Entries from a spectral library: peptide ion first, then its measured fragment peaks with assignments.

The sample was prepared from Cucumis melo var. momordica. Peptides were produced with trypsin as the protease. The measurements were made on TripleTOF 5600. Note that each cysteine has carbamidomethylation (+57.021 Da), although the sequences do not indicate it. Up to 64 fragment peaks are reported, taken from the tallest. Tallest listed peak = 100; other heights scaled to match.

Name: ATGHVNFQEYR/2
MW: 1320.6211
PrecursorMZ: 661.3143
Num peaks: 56
110.07 3
120.08 4 Imm-F
129.11 3
130.07 2
136.08 5 Imm-Y
157.06 5
167.09 4
175.07 3
175.12 4 y1
195.08 2
276.16 3
321.18 4
338.19 3
339.18 10 a4
367.17 6 b4
372.17 2
390.18 2 int(NFQ)
417.26 2
466.24 9 b5
484.19 2
543.27 2
543.61 2
575.25 3
575.77 2
580.29 4 b6
595.28 4 y4
600.31 3
625.80 4 y10^2+
652.32 3 precursor-H2O^2+
652.81 8 precursor-NH3^2+
673.09 2
711.35 2
742.35 5 y5
761.69 4
775.39 4
802.38 3
856.39 33 y6
871.92 2
875.10 2
889.41 3
903.46 3
955.46 28 y7
967.44 2 b9-NH3
984.45 2 b9
1018.42 2
1019.00 1
1085.51 1
1088.52 1
1092.52 3 y8
1132.57 1
1144.53 1
1149.55 4 y9
1175.52 1
1184.57 1
1254.64 1
1321.62 100 precursor
Conf.: 99%